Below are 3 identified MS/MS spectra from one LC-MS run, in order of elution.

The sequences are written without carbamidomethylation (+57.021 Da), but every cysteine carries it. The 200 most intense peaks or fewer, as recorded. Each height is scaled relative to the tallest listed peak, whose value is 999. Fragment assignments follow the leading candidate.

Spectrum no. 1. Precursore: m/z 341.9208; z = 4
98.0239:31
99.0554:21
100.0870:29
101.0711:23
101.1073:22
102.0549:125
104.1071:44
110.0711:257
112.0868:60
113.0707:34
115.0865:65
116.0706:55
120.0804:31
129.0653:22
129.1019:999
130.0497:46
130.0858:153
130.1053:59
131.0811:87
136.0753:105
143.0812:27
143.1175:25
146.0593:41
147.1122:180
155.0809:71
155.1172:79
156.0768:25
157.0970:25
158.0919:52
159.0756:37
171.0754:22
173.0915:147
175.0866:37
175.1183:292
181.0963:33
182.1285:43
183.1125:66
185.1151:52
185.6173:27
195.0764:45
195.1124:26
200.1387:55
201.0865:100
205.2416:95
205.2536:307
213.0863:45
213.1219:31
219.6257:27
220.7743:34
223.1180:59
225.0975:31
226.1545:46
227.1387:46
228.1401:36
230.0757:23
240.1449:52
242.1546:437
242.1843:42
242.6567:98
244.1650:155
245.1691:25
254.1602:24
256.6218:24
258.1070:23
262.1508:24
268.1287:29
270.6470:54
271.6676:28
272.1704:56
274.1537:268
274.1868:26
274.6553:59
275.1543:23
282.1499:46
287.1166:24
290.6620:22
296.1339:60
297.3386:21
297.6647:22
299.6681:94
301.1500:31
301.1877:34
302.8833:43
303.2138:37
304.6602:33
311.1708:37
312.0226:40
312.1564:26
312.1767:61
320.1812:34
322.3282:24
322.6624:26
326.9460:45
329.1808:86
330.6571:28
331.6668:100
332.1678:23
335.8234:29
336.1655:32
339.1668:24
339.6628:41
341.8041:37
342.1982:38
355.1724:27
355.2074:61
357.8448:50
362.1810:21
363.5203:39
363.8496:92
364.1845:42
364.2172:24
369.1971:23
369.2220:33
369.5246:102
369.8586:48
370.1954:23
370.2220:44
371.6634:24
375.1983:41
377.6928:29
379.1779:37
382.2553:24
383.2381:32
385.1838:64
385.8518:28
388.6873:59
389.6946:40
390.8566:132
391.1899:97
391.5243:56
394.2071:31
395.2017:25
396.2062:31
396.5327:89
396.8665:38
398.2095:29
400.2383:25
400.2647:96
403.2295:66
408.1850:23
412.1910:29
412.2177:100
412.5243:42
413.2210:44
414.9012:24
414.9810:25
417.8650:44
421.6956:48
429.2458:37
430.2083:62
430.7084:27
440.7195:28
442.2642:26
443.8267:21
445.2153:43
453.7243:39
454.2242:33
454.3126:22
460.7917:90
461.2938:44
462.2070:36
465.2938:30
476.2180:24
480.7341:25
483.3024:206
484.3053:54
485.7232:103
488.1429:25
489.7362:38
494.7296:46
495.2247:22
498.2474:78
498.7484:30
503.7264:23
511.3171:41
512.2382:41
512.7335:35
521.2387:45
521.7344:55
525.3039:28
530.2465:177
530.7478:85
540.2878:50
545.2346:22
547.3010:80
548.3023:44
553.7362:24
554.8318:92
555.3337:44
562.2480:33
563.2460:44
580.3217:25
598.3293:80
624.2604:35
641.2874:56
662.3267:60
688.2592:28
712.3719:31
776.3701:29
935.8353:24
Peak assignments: 101.1073 [imm K], 102.0549 [imm E], 112.0868 [imm R-NH3], 129.1019 [y(1)-H2O], 130.0858 [y(1)-NH3], 130.1053 [y(1)-H2O isotope], 147.1122 [y(1)], 213.1219 [b(4)-NH3++], 226.1545 [y(2)-H2O], 227.1387 [y(2)-NH3], 242.1546 [y(4)-CH4SO++], 242.1843 [b(2)], 242.6567 [y(4)-CH4SO++ isotope], 244.1650 [y(2)], 245.1691 [y(2) isotope], 274.1537 [y(4)++], 274.6553 [y(4)++ isotope], 275.1543 [y(4)++ 2nd isotope], 299.6681 [y(5)-CH4SO++], 322.6624 [y(5)-H2O++], 331.6668 [y(5)++], 332.1678 [y(5)++ isotope], 382.2553 [y(3)-H2O], 383.2381 [y(3)-NH3], 388.6873 [y(6)++], 400.2647 [y(3)], 417.8650 [y(10)+++], 430.2083 [y(7)-CH4SO++], 430.7084 [y(7)-CH4SO++ isotope], 442.2642 [b(4)], 462.2070 [y(7)++], 483.3024 [y(4)-CH4SO], 484.3053 [y(4)-CH4SO isotope], 525.3039 [b(5)-CH4SO], 530.2465 [y(9)-CH4SO++], 530.7478 [y(9)-CH4SO++ isotope], 547.3010 [y(4)], 548.3023 [y(4) isotope], 553.7362 [y(9)-NH3++], 562.2480 [y(9)++], 598.3293 [y(5)-CH4SO], 662.3267 [y(5)], 712.3719 [y(6)-CH4SO], 776.3701 [y(6)]
Peptide call: LKAEM[+15.9949]NDM[+15.9949]RPK [99%]

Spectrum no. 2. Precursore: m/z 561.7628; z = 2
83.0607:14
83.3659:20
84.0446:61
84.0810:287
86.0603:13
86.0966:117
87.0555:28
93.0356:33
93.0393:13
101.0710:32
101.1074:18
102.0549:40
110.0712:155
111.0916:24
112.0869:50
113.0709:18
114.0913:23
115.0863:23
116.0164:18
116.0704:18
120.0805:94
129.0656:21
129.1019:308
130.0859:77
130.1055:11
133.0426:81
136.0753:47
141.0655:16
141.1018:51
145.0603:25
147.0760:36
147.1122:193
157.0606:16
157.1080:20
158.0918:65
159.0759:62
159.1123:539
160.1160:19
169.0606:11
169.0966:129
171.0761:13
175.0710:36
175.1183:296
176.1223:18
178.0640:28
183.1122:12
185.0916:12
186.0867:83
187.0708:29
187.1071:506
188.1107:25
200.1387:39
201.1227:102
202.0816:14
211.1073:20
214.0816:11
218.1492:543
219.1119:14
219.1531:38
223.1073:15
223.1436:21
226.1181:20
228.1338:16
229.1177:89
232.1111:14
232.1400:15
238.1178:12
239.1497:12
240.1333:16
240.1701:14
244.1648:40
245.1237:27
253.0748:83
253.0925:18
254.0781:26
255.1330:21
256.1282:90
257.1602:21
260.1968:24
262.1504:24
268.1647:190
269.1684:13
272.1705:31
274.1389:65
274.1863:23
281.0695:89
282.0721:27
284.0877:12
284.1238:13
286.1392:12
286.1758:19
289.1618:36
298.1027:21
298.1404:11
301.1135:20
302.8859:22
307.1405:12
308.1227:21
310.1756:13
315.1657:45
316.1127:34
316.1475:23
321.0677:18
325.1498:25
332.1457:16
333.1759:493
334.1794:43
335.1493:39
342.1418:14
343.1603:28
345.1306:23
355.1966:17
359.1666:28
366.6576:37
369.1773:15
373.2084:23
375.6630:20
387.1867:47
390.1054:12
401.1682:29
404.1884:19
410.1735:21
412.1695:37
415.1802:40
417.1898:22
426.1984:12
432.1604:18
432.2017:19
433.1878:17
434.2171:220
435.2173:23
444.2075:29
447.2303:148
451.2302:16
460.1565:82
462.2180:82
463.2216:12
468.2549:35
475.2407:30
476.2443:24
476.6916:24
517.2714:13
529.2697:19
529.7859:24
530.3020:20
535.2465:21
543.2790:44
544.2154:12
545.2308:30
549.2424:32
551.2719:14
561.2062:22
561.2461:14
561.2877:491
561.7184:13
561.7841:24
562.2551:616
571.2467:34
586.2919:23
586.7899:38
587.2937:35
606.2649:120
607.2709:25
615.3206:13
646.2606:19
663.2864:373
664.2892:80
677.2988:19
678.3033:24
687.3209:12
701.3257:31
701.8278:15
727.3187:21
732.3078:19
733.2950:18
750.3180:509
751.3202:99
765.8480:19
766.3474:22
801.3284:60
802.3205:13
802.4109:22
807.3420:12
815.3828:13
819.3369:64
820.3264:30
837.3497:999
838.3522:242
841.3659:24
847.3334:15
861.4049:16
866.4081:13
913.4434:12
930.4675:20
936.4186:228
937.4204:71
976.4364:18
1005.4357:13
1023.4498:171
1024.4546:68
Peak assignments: 112.0869 [imm R-NH3], 133.0426 [imm C(cam)], 145.0603 [int(SG)], 147.0760 [int(SS-CO)], 157.0606 [int(SS-H2O)], 157.1080 [y(1)-H2O], 158.0918 [y(1)-NH3], 159.1123 [a(2)], 160.1160 [a(2) isotope], 169.0966 [b(2)-H2O], 175.0710 [int(SS)], 175.1183 [y(1)], 176.1223 [y(1) isotope], 187.1071 [b(2)], 188.1107 [b(2) isotope], 202.0816 [int(SGG)], 256.1282 [int(SVS-H2O)], 257.1602 [y(2)-NH3], 268.1647 [b(3)-H2O], 269.1684 [b(3)-H2O isotope], 274.1389 [int(SVS)], 274.1863 [y(2)], 286.1758 [b(3)], 332.1457 [y(6)++], 355.1966 [b(4)-H2O], 366.6576 [y(7)-H2O++], 373.2084 [b(4)], 375.6630 [y(7)++], 390.1054 [int(GGDC)], 410.1735 [y(8)-H2O++], 417.1898 [y(3)-NH3], 434.2171 [y(3)], 435.2173 [y(3) isotope], 549.2424 [y(4)], 606.2649 [y(5)], 607.2709 [y(5) isotope], 646.2606 [y(6)-NH3], 663.2864 [y(6)], 664.2892 [y(6) isotope], 732.3078 [y(7)-H2O], 733.2950 [y(7)-NH3], 750.3180 [y(7)], 751.3202 [y(7) isotope], 819.3369 [y(8)-H2O], 820.3264 [y(8)-NH3], 837.3497 [y(8)], 838.3522 [y(8) isotope], 936.4186 [y(9)], 937.4204 [y(9) isotope], 1005.4357 [y(10)-H2O], 1023.4498 [y(10)], 1024.4546 [y(10) isotope]
Peptide call: VSVSSGGDCVR [99%]

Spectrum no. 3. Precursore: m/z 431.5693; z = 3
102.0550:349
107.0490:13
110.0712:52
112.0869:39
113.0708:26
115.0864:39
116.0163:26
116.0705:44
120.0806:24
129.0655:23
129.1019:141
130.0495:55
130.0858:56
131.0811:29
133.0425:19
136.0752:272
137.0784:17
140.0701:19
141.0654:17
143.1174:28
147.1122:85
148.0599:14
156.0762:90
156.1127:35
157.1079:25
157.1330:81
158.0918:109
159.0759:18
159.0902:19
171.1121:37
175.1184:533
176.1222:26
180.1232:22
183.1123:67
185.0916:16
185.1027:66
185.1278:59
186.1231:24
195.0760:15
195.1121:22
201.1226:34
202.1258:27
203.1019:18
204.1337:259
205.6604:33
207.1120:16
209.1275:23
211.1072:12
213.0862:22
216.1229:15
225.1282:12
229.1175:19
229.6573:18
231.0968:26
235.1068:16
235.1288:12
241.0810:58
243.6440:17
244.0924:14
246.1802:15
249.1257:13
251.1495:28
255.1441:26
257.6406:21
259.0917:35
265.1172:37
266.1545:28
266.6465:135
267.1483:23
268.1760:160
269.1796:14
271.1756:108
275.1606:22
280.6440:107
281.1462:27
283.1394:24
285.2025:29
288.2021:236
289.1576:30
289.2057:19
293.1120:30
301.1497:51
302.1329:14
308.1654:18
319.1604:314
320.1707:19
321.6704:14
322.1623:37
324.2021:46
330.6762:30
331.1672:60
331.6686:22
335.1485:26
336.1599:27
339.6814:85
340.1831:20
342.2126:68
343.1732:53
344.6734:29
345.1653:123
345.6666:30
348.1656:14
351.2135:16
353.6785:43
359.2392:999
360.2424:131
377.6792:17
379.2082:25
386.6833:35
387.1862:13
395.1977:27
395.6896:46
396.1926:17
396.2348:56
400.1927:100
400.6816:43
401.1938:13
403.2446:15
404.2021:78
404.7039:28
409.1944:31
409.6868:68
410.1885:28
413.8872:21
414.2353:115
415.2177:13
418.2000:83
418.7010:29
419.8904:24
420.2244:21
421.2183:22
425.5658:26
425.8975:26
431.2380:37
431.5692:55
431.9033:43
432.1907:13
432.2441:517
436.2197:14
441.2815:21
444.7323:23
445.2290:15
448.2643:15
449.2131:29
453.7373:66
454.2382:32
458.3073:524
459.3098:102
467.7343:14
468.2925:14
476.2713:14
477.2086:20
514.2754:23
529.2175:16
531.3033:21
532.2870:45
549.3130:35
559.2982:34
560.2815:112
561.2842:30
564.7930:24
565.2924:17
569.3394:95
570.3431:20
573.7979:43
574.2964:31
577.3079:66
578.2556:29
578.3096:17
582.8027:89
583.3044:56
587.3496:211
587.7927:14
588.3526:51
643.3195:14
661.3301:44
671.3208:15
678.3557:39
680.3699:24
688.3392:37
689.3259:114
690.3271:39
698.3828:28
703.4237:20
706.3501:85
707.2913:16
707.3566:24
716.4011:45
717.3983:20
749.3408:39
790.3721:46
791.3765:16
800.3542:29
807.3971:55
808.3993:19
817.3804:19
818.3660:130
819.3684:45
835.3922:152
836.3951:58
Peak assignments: 102.0550 [imm E], 112.0869 [imm R-NH3], 136.0752 [imm Y], 137.0784 [imm Y isotope], 143.1174 [int(VA-CO)], 157.1079 [y(1)-H2O], 157.1330 [int(AL-CO)], 158.0918 [y(1)-NH3], 171.1121 [int(VA)], 175.1184 [y(1)], 176.1222 [y(1) isotope], 180.1232 [y(3)++], 185.1278 [int(AL)], 201.1226 [int(EV-CO)], 211.1072 [int(EV-H2O)], 216.1229 [b(3)-NH3++], 229.1175 [int(EV)], 229.6573 [y(4)++], 231.0968 [int(EE-CO)], 241.0810 [int(EE-H2O)], 259.0917 [int(EE)], 265.1172 [int(YE-CO)], 268.1760 [b(2)-NH3], 269.1796 [b(2)-NH3 isotope], 271.1756 [y(2)-NH3], 280.6440 [b(4)-NH3++], 281.1462 [b(4)-NH3++ isotope], 285.2025 [b(2)], 288.2021 [y(2)], 289.1576 [b(4)++], 289.2057 [y(2) isotope], 293.1120 [int(YE)], 320.1707 [int(RY)], 342.2126 [y(3)-NH3], 344.6734 [b(5)-H2O++], 345.1653 [b(5)-NH3++], 345.6666 [b(5)-NH3++ isotope], 353.6785 [b(5)++], 359.2392 [y(3)], 360.2424 [y(3) isotope], 409.1944 [b(6)-H2O++], 409.6868 [b(6)-NH3++], 410.1885 [b(6)-NH3++ isotope], 418.2000 [b(6)++], 418.7010 [b(6)++ isotope], 425.5658 [parent-H2O+++], 425.8975 [parent-H2O+++ isotope], 431.5692 [parent+++], 431.9033 [parent+++ isotope], 441.2815 [y(4)-NH3], 448.2643 [b(3)], 449.2131 [int(RYE)], 458.3073 [y(4)], 459.3098 [y(4) isotope], 467.7343 [b(7)++], 549.3130 [a(4)], 559.2982 [b(4)-H2O], 560.2815 [b(4)-NH3], 561.2842 [b(4)-NH3 isotope], 569.3394 [y(5)-H2O], 570.3431 [y(5)-H2O isotope], 573.7979 [y(9)-H2O++], 574.2964 [y(9)-H2O++ isotope], 577.3079 [b(4)], 578.2556 [int(RYEE)], 578.3096 [b(4) isotope], 582.8027 [y(9)++], 583.3044 [y(9)++ isotope], 587.3496 [y(5)], 588.3526 [y(5) isotope], 678.3557 [a(5)], 688.3392 [b(5)-H2O], 689.3259 [b(5)-NH3], 690.3271 [b(5)-NH3 isotope], 698.3828 [y(6)-H2O], 706.3501 [b(5)], 707.3566 [b(5) isotope], 807.3971 [a(6)], 808.3993 [a(6) isotope], 817.3804 [b(6)-H2O], 818.3660 [b(6)-NH3], 819.3684 [b(6)-NH3 isotope], 835.3922 [b(6)], 836.3951 [b(6) isotope]
Peptide call: KRYEEEVALR [99%]

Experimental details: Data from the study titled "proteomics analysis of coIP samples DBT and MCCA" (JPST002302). The origin of the sample is Mus musculus. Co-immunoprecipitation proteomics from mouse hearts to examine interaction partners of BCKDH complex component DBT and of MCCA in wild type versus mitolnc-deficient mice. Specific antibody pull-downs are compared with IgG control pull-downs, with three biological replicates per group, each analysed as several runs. Recorded for this sample: treatment: anti-MCCA antibody pull-down. Protease for the digest: trypsin. The peptide ions were fragmented by HCD; the mass spectrometer was Q Exactive.